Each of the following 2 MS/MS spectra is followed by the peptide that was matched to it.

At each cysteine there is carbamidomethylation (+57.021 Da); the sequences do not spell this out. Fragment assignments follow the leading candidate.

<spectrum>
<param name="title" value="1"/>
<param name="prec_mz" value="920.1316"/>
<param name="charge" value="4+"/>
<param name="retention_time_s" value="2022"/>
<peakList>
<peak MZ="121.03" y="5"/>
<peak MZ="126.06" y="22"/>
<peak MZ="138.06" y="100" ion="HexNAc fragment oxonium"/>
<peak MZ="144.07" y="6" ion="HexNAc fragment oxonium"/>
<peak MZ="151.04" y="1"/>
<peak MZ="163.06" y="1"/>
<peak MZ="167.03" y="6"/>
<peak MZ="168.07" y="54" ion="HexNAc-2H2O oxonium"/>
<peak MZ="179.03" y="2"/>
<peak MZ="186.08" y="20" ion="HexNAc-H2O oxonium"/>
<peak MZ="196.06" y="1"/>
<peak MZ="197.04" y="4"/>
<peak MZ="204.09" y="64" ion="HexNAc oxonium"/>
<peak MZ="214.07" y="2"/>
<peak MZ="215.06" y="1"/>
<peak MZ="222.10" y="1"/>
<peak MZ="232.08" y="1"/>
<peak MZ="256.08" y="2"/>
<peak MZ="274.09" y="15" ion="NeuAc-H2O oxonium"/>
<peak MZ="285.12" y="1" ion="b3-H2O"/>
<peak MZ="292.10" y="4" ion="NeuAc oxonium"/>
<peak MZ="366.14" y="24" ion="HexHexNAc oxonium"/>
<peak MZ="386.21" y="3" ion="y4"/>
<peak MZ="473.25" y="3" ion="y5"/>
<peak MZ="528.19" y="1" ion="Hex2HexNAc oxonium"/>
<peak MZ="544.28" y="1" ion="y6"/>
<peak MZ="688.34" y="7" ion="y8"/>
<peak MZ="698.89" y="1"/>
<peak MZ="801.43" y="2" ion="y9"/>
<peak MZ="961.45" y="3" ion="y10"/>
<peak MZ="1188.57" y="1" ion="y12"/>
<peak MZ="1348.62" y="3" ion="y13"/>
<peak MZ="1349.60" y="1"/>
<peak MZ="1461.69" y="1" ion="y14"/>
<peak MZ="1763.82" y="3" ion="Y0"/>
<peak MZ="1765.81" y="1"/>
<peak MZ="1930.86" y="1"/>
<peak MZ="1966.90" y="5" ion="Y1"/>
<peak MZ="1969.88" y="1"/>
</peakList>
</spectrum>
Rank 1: NSTLCNLCIGSASGPGR + an N-glycan of composition HexNAc4Hex5NeuAc1 (+1913.677 Da) (site open) (prob. 90%)

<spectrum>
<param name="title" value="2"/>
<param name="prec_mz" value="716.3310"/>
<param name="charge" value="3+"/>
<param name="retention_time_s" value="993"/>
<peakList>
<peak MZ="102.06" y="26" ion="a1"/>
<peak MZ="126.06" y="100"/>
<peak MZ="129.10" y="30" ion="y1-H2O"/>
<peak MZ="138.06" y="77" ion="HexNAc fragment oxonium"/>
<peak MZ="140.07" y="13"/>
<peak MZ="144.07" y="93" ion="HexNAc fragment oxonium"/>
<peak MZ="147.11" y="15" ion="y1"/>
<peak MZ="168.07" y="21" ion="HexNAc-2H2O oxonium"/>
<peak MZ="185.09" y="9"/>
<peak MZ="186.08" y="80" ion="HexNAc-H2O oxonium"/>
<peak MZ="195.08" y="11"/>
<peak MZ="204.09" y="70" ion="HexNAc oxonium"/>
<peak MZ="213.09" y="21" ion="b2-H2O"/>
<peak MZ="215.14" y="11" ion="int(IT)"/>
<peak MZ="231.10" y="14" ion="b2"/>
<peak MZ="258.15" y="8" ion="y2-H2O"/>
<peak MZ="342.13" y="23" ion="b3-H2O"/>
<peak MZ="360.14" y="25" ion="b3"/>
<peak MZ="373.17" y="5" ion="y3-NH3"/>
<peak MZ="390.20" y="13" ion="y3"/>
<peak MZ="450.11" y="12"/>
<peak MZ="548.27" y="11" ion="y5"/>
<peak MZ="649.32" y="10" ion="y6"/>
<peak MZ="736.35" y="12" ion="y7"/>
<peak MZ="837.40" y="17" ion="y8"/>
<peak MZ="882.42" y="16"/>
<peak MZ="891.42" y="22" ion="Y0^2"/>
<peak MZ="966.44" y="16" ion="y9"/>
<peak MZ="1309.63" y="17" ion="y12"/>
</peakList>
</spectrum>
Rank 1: ETEITNKETSTSANEK, carrying O-linked sugar of composition HexNAc1Hex1 (+365.132 Da) at an undetermined site (prob. 90%)

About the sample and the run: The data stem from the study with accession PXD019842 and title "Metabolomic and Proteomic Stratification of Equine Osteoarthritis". Species sampled: Equus caballus. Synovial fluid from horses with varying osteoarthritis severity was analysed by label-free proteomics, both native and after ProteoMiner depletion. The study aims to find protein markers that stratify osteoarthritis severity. Peptides were generated by digestion with trypsin. Instrument: Q Exactive.